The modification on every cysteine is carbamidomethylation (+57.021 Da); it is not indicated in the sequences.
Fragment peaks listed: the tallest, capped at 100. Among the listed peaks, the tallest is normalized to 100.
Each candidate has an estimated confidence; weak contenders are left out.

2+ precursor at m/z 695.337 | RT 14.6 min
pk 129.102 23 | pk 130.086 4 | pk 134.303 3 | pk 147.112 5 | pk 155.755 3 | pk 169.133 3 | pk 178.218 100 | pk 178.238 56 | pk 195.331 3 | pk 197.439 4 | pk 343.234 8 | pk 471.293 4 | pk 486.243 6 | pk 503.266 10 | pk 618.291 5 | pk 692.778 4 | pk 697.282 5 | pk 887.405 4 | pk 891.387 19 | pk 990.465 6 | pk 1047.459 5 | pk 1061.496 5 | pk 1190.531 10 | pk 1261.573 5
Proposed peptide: KAEAVGTDDCPVK (confident)
Elemental formula: C57H96N16O22S
Calculated mass: 1388.6606 Da
Backbone bonds with an ion: 9 of 12
Order not fixed by the main ion series: G6-D8, P11-V12
Marked peaks: 129.102 = y1-18, 891.387 = y8, 503.266 = y4, 1190.531 = y11, 343.234 = y3, 486.243 = y4-17, 990.465 = y9, 147.112 = y1, 618.291 = y5, 1261.573 = y12, 1061.496 = y10, 1047.459 = b10, 887.405 = b9, 130.086 = y1-17

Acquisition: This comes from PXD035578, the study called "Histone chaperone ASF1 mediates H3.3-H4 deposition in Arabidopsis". Organism of origin: Arabidopsis thaliana. The sample: strain: Col-0; method: IP-MS, 140 min gradient, Orbitrap. Proteins were cut into peptides with trypsin. MS/MS fragmentation: HCD.